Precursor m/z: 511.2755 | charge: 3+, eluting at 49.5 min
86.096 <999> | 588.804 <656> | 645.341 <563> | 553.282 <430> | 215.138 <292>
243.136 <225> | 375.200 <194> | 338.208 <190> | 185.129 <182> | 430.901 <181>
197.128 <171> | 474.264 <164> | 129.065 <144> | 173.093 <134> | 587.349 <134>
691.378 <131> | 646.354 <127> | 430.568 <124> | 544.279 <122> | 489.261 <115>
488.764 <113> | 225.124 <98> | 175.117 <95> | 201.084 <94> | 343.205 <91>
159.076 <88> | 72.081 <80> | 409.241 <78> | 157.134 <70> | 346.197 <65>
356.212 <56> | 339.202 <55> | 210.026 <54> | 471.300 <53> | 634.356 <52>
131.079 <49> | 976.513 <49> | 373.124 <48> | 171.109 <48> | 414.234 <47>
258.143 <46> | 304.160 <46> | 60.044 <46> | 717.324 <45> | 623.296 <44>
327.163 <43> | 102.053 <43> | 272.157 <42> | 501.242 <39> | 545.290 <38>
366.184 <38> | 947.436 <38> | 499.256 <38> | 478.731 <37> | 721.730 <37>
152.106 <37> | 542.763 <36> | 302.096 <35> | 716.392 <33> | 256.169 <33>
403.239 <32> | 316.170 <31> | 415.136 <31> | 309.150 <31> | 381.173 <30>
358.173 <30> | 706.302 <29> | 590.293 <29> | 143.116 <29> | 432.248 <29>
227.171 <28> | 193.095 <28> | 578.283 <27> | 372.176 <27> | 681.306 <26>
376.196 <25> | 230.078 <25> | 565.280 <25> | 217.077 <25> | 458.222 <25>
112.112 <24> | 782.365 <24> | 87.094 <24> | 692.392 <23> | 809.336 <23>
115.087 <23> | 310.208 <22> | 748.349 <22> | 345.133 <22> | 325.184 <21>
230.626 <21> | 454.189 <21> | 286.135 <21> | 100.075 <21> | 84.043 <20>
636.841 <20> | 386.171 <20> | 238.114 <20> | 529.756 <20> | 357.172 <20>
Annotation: 175.117 = y1 +R, 343.205 = y3 +PA, 471.300 = y4 +K, 634.356 = y5 +Y, 691.378 = y6 +G, 346.197 = y6++, 976.513 = y9 +DGI, 488.764 = y9++, 553.282 = y10++ +E, 588.804 = y11++ +A, 645.341 = y12++ +L, 243.136 = b2 +EI, 356.212 = b3 +L, 544.279 = y10-H2O++, 636.841 = y12-NH3++, 225.124 = b2-H2O, 338.208 = b3-H2O, 409.241 = b4-H2O, 102.053 = a1, 215.138 = a2, 173.093 = int(AE-CO), 185.129 = int(LA), 201.084 = int(AE), 302.096 = int(EDG), 84.043 = E-H2O immonium, 86.096 = L/I immonium, 489.261 = y9++ M+1
Best hit: EILAEDGIGYKPAR (confidence 99%)
Modified residues: none; Mass error: +0.3 ppm; Share of listed intensity explained: 59%; Cleavages seen: 9 of 13; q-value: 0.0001; Precursor neutral mass: 1530.805 Da
Looks chimeric with: SALAATTDSELVAER/3 at m/z 511.94, with 159.076 = b2, 272.157 = b3, 304.160 = y2, 414.234 = b5, 474.264 = y4, 587.349 = y5, 716.392 = y6

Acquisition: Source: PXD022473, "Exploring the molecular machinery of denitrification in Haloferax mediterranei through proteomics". Sample source (organism): Haloferax mediterranei ATCC 33500. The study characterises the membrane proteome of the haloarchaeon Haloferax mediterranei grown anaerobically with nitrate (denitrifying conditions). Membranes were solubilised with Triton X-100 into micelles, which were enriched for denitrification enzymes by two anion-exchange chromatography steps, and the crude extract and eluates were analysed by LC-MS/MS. Conditions of this sample: strain: R-4 (ATCC 33500); material: membrane fraction (detergent micelles); genotype: wild type; treatment: anaerobic with 50 mM nitrate (denitrifying); time: 6 days anaerobic incubation; medium: 20% salt water with 0.5% yeast extract; extract: Triton X-100 solubilised membrane proteins; method: reversed-phase peptide LC, positive ESI QTOF, Auto MS/MS. The proteins were cleaved with trypsin. Fragmentation: CID.